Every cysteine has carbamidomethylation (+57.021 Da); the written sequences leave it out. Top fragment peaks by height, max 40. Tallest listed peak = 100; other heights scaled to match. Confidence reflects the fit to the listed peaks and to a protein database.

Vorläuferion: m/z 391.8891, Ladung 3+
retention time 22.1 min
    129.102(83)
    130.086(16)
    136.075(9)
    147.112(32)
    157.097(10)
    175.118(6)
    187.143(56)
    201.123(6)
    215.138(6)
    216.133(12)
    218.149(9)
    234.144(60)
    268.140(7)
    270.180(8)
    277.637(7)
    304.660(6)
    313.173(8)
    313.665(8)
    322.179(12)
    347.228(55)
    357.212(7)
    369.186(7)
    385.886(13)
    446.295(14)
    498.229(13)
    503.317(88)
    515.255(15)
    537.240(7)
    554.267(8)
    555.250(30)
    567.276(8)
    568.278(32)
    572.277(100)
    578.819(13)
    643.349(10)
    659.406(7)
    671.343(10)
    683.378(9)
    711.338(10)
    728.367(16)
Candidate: QRTEGVGVLSK (almost certain, 99%)
Mods: none
Chemical formula: C49H88N16O17
Cleavages seen: 7 of 10
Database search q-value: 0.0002
Source protein: NADH-quinone oxidoreductase subunit D (nuoD, A0A060HPD0)
Observed mass: 1172.645 Da
Residues whose order the peaks leave open: Q1-E4
Identified fragments:
572.277: b5
503.317: y5
129.102: y1-H2O
234.144: y2
347.228: y3
147.112: y1
555.250: b5-NH3
130.086: y1-NH3
728.367: b7
515.255: b4
446.295: y4
385.886: prec-H2O 3+
498.229: b4-NH3
216.133: y2-H2O
643.349: a6
671.343: b6
157.097: internal GV
711.338: b7-NH3
554.267: b5-H2O
270.180: internal GVL
268.140: b2-NH3
659.406: y7
369.186: b3-NH3
357.212: internal GVLS
277.637: b5-H2O 2+
215.138: y4-NH3 2+
201.123: internal LS

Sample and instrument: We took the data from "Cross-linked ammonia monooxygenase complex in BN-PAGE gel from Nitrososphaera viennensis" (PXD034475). The sample under study is from Nitrososphaera viennensis EN76. Experimental condition: strain: EN76; material: membrane protein complex (ammonia monooxygenase band); treatment: DSSO cross-linking; medium: freshwater medium with ammonium chloride and pyruvate, continuous culture; extract: DDM membrane extract, BN-PAGE band 7. Proteins were subjected to digestion with trypsin. Fragmentation: HCD; instrument: Q Exactive HF.